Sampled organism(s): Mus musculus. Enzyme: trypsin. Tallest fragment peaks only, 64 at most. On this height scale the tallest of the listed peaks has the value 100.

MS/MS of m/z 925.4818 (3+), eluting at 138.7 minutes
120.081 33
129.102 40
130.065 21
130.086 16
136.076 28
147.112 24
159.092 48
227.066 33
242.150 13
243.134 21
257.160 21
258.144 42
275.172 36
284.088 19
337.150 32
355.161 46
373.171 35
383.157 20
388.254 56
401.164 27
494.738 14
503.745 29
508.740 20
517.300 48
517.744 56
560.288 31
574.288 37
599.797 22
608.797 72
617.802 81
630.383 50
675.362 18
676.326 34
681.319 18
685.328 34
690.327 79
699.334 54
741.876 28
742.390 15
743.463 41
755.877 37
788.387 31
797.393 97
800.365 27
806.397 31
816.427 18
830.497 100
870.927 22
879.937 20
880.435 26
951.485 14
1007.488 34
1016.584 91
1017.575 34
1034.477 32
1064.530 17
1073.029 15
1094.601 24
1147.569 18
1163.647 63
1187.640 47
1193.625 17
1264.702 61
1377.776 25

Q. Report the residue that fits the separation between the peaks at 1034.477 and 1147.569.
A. A difference of 113.092 is observed; it matches leucine or isoleucine (L/I), residue mass 113.084.

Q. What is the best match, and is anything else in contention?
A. EDGVWGRPHLSYLTFWSLLELQK, very high, 99%

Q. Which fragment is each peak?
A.
147.112,y1
275.172,y2
388.254,y3
517.300,y4
630.383,y5
743.463,y6
830.497,y7
1016.584,y8
1163.647,y9
1264.702,y10
1377.776,y11
1094.601,y18^2
1187.640,y19^2
401.164,b4
800.365,b7
1034.477,b9
517.744,b9^2
1147.569,b10
574.288,b10^2
617.802,b11^2
699.334,b12^2
755.877,b13^2
806.397,b14^2
879.937,b15^2
1073.029,b18^2
129.102,y1-H2O
130.086,y1-NH3
257.160,y2-H2O
258.144,y2-NH3
227.066,b2-H2O
284.088,b3-H2O
383.157,b4-H2O
508.740,b9-H2O^2
608.797,b11-H2O^2
690.327,b12-H2O^2
797.393,b14-H2O^2
870.927,b15-H2O^2
1007.488,b17-H2O^2
1064.530,b18-NH3^2
373.171,a4
242.150,internal LQ
243.134,internal LE
120.081,immonium F
136.076,immonium Y
159.092,immonium W
880.435,b15^2 13C

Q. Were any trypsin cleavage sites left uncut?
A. Missed cleavages: none.

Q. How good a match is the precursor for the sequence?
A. m/z (calc) = 925.4815; error = +0.3 ppm.

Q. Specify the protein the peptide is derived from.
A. Band 3 anion transport protein (Slc4a1, P04919), residues 104 to 126.

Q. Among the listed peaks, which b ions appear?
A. b4, b7, b9, b10, b11, b12, b13, b14, b15 and b18.